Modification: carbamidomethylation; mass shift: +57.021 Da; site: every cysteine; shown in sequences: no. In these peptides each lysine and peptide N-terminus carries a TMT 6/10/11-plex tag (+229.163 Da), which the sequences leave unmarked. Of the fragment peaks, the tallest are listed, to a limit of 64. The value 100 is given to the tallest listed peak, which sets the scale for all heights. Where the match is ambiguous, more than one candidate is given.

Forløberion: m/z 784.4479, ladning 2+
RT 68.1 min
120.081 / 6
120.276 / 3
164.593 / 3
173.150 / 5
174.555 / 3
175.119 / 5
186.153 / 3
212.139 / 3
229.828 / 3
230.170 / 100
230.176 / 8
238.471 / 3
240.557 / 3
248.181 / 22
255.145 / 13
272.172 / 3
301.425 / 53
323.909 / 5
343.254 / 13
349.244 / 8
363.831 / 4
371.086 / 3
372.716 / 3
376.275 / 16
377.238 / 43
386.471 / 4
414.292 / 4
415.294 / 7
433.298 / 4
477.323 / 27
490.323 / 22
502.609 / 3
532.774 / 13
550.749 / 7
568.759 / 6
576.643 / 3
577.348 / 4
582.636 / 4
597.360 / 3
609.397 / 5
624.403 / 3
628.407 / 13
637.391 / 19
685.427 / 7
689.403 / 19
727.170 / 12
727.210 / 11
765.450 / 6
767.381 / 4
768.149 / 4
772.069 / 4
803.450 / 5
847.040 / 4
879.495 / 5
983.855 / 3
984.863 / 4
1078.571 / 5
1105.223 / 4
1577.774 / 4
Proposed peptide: FLFQNPDTK 0.99
Mods: only the fixed ones
Molecular formula: C68[13C]8H116N14[15N]2O19
Precursor mass error: +0.0 ppm
Explained intensity: 49%
Bonds covered: 7 of 8
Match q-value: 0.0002
From protein: Gamma-1-syntrophin (Sntg1, Q925E1)
Location: 452-460
Taxon: Mus musculus
Fragment annotation: 376.275 -> y1 | 477.323 -> y2 | 689.403 -> y4 | 803.450 -> y5 | 1078.571 -> y7 | 377.238 -> b1 | 490.323 -> b2 | 637.391 -> b3 | 765.450 -> b4 | 879.495 -> b5 | 349.244 -> a1 | 609.397 -> a3 | 120.081 -> imm F | 230.170 -> whole tag

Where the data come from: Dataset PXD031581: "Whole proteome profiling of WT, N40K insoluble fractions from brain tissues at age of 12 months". Biological source: Mus musculus. Insoluble proteome of hippocampus from 12-month-old wild-type and N40K transgenic mice (splicing-related Alzheimer's disease model) was profiled to find protein changes in insoluble fractions. Samples were TMT-multiplexed and fractionated by basic pH reverse-phase chromatography before LC-MS/MS. Sample details: run type: fraction series; material: hippocampus; time: 12 months of age; extract: RIPA-insoluble fraction (8 M urea, 2% SDS); tmt mix: wild type and N40K transgenic; fraction: 35. Enzyme: trypsin. Fragment spectra were generated by HCD and measured on Q Exactive HF.